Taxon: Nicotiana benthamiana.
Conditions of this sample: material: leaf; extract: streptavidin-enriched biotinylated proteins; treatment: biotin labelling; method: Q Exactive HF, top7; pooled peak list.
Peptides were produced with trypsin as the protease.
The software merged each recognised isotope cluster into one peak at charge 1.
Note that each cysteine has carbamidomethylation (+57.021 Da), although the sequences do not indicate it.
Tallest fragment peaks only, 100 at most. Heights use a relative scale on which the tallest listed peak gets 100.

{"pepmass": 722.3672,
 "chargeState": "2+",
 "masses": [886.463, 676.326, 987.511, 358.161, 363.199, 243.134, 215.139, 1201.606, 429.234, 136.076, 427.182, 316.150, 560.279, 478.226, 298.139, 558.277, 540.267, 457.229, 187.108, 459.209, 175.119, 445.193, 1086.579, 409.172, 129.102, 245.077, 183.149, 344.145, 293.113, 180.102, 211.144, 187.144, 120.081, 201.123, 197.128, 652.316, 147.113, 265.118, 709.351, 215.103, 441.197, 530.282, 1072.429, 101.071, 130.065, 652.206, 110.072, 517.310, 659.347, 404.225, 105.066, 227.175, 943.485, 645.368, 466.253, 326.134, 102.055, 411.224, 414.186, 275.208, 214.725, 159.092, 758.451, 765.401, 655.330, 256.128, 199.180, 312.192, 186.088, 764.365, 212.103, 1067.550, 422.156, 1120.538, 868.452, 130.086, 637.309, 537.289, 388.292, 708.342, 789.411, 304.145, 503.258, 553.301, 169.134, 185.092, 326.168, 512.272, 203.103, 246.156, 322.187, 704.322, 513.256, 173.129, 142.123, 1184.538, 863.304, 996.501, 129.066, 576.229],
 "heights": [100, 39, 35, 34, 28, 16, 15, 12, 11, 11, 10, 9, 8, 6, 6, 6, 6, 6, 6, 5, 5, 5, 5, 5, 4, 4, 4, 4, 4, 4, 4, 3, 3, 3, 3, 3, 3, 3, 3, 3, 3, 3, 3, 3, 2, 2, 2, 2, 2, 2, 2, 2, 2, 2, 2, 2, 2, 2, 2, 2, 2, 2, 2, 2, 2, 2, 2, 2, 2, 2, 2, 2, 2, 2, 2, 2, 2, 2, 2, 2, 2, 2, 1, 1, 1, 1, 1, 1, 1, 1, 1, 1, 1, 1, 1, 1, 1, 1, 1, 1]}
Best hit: IEDVTPIPTDSTR - 99%
Precursor error: -3.8 ppm; Bonds covered: 9 of 12; Precursor neutral mass: 1442.720 Da; Order not fixed by the main ion series: I1-E2, P8-T9, S11-T12
What each peak is: 175.12 [y1+]; 363.20 [y3+]; 478.23 [y4+]; 676.33 [y6+]; 789.41 [y7+]; 886.46 [y8+]; 987.51 [y9+]; 1086.58 [y10+]; 1201.61 [y11+]; 243.13 [b2+]; 358.16 [b3+]; 457.23 [b4+]; 558.28 [b5+]; 655.33 [b6+]; 868.45 [y8-H2O+]; 540.27 [b5-H2O+]; 215.14 [a2+]; 429.23 [a4+]; 530.28 [a5+]; 173.13 [internal VT-CO]; 183.15 [internal PI-CO]; 187.11 [internal DV-CO]; 201.12 [internal VT]; 211.14 [internal PI]; 215.10 [internal DV]; 245.08 [internal ED]; 298.14 [internal DVT-H2O]; 312.19 [internal TPI]; 316.15 [internal DVT]; 326.13 [internal EDV-H2O]; 344.15 [internal EDV]; 445.19 [internal EDVT]; 102.06 [immonium E]